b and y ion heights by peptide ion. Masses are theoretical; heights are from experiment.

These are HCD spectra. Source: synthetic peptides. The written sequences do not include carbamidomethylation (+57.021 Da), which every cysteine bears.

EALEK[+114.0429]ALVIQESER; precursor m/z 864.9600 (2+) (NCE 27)
175.119 ... 10 y1
201.087 ... 13 b2
304.162 ... 4 y2
314.171 ... 14 b3
391.194 ... 14 y3
443.214 ... 14 b4
520.236 ... 20 y4
643.857 ... 17 y10++
648.295 ... 56 y5
685.352 ... 18 b5
708.378 ... 13 y11++
756.389 ... 17 b6
761.379 ... 94 y6
764.920 ... 18 y12++
800.439 ... 3 y13++
860.447 ... 75 y7
869.473 ... 16 b7
968.541 ... 21 b8
973.531 ... 76 y8
1044.568 ... 100 y9
1081.625 ... 10 b9
1209.684 ... 4 b10
1286.706 ... 31 y10
1415.749 ... 14 y11
1528.833 ... 3 y12

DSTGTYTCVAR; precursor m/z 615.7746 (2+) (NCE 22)
175.119 ... 11 y1
203.066 ... 15 b2
246.156 ... 19 y2
304.114 ... 9 b3
345.224 ... 8 y3
361.135 ... 11 b4
385.187 ... 2 y6++
435.711 ... 6 y7++
462.183 ... 26 b5
464.221 ... 6 y8++
505.255 ... 32 y4
514.745 ... 81 y9++
558.261 ... 8 y10++
606.303 ... 85 y5
625.246 ... 9 b6
726.294 ... 6 b7
769.366 ... 100 y6
870.414 ... 45 y7
927.435 ... 89 y8
985.393 ... 2 b9
1028.483 ... 15 y9
1056.430 ... 2 b10

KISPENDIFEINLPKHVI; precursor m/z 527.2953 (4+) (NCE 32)
132.102 ... 21 y1
231.170 ... 12 y2
242.186 ... 11 b2
278.160 ... 2 b5++
297.192 ... 1 y5++
329.218 ... 29 b3
335.182 ... 2 b6++
368.229 ... 14 y3
392.695 ... 9 b7++
403.905 ... 8 y10+++
410.756 ... 7 y7++
426.271 ... 10 b4
467.298 ... 28 y8++
496.324 ... 3 y4
531.819 ... 35 y9++
555.314 ... 27 b5
593.377 ... 47 y5
605.353 ... 95 y10++
661.895 ... 9 y11++
669.357 ... 11 b6
706.461 ... 9 y6
719.409 ... 3 y12++
776.430 ... 2 y13++
784.384 ... 100 b7
820.504 ... 21 y7
897.468 ... 6 b8
933.588 ... 13 y8
1062.631 ... 4 y9

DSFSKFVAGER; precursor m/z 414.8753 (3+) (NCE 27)
175.119 ... 17 y1
181.095 ... 1 y3++
203.066 ... 20 b2
216.614 ... 6 y4++
266.148 ... 1 y5++
304.162 ... 4 y2
350.135 ... 2 b3
361.183 ... 51 y3
403.730 ... 17 y7++
432.220 ... 100 y4
437.167 ... 6 b4
447.246 ... 31 y8++
520.780 ... 49 y9++
531.289 ... 27 y5
564.296 ... 8 y10++
565.262 ... 7 b5
678.357 ... 43 y6
712.330 ... 21 b6
806.452 ... 4 y7
811.398 ... 4 b7
893.484 ... 4 y8

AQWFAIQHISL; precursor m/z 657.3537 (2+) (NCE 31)
110.071 ... 4 imm(H)
132.102 ... 4 y1
200.103 ... 100 b2
219.134 ... 12 y2
332.218 ... 2 y3
386.182 ... 27 b3
469.277 ... 27 y4
491.748 ... 2 b8++
533.251 ... 7 b4
557.806 ... 4 y9++
597.336 ... 21 y5
604.288 ... 5 b5
710.420 ... 34 y6
717.372 ... 3 b6
781.457 ... 29 y7
928.525 ... 34 y8
982.489 ... 5 b8
1095.573 ... 4 b9
1114.604 ... 38 y9